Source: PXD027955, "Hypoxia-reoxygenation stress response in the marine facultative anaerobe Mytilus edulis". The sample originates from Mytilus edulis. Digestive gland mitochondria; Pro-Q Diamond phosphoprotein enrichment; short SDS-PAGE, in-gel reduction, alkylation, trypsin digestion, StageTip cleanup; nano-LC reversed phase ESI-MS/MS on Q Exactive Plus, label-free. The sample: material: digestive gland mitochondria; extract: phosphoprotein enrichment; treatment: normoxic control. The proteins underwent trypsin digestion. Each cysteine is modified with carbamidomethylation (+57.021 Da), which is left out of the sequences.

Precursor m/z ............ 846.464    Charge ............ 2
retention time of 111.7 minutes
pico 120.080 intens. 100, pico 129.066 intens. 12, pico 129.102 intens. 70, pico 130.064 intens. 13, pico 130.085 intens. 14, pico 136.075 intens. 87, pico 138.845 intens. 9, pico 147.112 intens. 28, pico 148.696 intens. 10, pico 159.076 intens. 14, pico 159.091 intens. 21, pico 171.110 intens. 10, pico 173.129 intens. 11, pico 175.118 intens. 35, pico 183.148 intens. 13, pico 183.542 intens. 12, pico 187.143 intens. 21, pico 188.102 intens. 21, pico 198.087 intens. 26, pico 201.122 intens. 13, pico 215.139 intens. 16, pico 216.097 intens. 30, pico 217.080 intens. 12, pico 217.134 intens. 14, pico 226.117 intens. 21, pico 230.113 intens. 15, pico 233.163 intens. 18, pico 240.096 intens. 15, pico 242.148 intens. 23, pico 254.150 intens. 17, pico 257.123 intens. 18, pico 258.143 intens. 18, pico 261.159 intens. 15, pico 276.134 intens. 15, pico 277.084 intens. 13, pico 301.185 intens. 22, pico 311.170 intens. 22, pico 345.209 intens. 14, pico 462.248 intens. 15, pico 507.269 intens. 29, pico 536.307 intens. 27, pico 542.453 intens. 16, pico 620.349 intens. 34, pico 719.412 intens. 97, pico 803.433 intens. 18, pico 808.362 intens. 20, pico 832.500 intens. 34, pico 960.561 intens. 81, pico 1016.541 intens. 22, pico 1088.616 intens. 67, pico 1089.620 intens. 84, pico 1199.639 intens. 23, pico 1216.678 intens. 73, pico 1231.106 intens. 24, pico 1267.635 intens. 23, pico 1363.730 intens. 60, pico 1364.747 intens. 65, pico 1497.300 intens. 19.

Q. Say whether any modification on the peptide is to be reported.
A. No reportable modification.

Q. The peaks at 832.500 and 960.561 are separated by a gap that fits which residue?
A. The two peaks differ by 128.061; this matches glutamine (Q), residue mass 128.059.

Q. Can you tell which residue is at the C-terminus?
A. R, that is, arginine.

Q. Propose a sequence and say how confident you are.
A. NTLFQQQIVIFNAR (confident, 99%)

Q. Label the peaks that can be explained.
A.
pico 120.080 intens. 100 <immonium F>, pico 129.066 intens. 12 <?>, pico 129.102 intens. 70 <?>, pico 130.064 intens. 13 <?>, pico 130.085 intens. 14 <?>, pico 136.075 intens. 87 <?>, pico 138.845 intens. 9 <?>, pico 147.112 intens. 28 <?>, pico 148.696 intens. 10 <?>, pico 159.076 intens. 14 <?>, pico 159.091 intens. 21 <?>, pico 171.110 intens. 10 <?>, pico 173.129 intens. 11 <?>, pico 175.118 intens. 35 <y1>, pico 183.148 intens. 13 <?>, pico 183.542 intens. 12 <?>, pico 187.143 intens. 21 <TL-CO internal>, pico 188.102 intens. 21 <a2>, pico 198.087 intens. 26 <b2-H2O>, pico 201.122 intens. 13 <?>, pico 215.139 intens. 16 <TL internal>, pico 216.097 intens. 30 <b2>, pico 217.080 intens. 12 <?>, pico 217.134 intens. 14 <?>, pico 226.117 intens. 21 <?>, pico 230.113 intens. 15 <?>, pico 233.163 intens. 18 <LF-CO internal>, pico 240.096 intens. 15 <?>, pico 242.148 intens. 23 <QI internal>, pico 254.150 intens. 17 <?>, pico 257.123 intens. 18 <QQ internal>, pico 258.143 intens. 18 <?>, pico 261.159 intens. 15 <LF internal>, pico 276.134 intens. 15 <FQ internal>, pico 277.084 intens. 13 <?>, pico 301.185 intens. 22 <a3>, pico 311.170 intens. 22 <b3-H2O>, pico 345.209 intens. 14 <?>, pico 462.248 intens. 15 <?>, pico 507.269 intens. 29 <y4>, pico 536.307 intens. 27 <?>, pico 542.453 intens. 16 <?>, pico 620.349 intens. 34 <y5>, pico 719.412 intens. 97 <y6>, pico 803.433 intens. 18 <?>, pico 808.362 intens. 20 <?>, pico 832.500 intens. 34 <y7>, pico 960.561 intens. 81 <y8>, pico 1016.541 intens. 22 <?>, pico 1088.616 intens. 67 <y9>, pico 1089.620 intens. 84 <y9 iso1>, pico 1199.639 intens. 23 <y10-NH3>, pico 1216.678 intens. 73 <y10>, pico 1231.106 intens. 24 <?>, pico 1267.635 intens. 23 <?>, pico 1363.730 intens. 60 <y11>, pico 1364.747 intens. 65 <?>, pico 1497.300 intens. 19 <?>.

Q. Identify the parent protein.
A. Integrin alpha second immunoglobulin-like domain-containing protein (MEDL_62663, A0A8S3V8N9), residues 619 to 632.

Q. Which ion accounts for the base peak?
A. That peak, m/z 120.080, is immonium F: the immonium ion of phenylalanine.

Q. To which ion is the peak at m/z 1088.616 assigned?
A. Peak at m/z 1088.616, assigned y9: the last 9 residues (QQIVIFNAR), charge 1+.